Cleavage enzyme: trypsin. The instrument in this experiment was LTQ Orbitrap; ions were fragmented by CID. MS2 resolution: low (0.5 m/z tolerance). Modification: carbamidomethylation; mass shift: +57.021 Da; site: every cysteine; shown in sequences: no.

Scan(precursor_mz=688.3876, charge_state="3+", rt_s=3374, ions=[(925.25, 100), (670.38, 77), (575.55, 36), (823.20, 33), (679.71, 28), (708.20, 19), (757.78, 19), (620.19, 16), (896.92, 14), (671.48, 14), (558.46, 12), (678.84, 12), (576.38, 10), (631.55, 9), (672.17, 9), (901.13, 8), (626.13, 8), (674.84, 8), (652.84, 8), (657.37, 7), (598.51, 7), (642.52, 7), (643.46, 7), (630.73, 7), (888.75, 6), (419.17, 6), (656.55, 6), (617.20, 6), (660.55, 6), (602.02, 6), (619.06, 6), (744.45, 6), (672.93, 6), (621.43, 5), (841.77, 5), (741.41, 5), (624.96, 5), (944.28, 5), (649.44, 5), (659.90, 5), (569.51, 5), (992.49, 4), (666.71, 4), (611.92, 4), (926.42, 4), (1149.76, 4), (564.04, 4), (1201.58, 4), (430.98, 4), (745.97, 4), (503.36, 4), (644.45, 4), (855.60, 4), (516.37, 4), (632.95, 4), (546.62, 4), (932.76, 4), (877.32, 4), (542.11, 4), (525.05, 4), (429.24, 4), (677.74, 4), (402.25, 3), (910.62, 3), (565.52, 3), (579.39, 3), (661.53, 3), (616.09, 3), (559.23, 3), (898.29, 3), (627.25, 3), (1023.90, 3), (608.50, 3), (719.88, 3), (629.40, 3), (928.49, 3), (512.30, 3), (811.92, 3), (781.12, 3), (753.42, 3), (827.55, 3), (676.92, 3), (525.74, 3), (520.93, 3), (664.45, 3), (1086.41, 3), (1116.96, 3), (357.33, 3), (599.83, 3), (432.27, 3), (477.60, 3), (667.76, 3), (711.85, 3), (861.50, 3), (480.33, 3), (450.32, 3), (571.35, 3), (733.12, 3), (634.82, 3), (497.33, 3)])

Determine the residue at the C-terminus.
Arginine, written R.

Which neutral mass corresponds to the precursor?
2062.141 Da, found by subtracting 1.00728 from the m/z and multiplying the difference by 3.

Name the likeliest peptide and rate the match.
TLGFMVPALAHIAVQEPLR
Probability correct: 95%
Next best: none

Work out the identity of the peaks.
  419.17 b4
  558.46 y10-18^2
  649.44 b6
  708.20 y13^2
  741.41 y6
  757.78 y14^2
  823.20 y15^2
  896.92 y16^2
  925.25 y17^2

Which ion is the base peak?
m/z 925.25 is y17^2: the last 17 residues (GFMVPALAHIAVQEPLR), charge 2+.

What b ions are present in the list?
b4 and b6.

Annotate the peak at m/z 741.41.
m/z 741.41 represents y6, namely the last 6 residues (VQEPLR), charge 1+.

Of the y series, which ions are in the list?
y6, y13, y14, y15, y16 and y17.